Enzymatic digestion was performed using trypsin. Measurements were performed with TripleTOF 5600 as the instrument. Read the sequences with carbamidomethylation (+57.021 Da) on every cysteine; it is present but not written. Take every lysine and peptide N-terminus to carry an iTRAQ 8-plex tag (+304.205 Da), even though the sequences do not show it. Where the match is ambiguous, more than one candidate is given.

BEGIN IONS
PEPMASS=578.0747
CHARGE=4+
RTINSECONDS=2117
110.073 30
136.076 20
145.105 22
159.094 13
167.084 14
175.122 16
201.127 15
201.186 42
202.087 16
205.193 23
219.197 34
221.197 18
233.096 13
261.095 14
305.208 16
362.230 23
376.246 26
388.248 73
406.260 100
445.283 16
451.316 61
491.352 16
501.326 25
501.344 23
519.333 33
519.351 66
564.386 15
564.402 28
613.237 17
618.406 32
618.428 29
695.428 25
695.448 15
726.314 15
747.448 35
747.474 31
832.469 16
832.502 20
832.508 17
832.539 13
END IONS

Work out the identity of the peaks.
[(110.073, "immonium H"), (406.260, "b1"), (451.316, "y1"), (491.352, "a2"), (501.326, "b2-H2O"), (519.351, "b2"), (564.402, "y2"), (618.406, "b3"), (695.448, "y3"), (747.448, "b4"), (832.502, "y4")]

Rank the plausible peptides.
  TIVEMENSGLVHMLK [confident]

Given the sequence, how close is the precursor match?
Computed m/z 578.0759, giving -2.0 ppm error.

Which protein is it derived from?
Cullin family profile domain-containing protein (CUL3, A0ABI7YR21), residues 317 to 331.

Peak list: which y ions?
y1, y2, y3 and y4.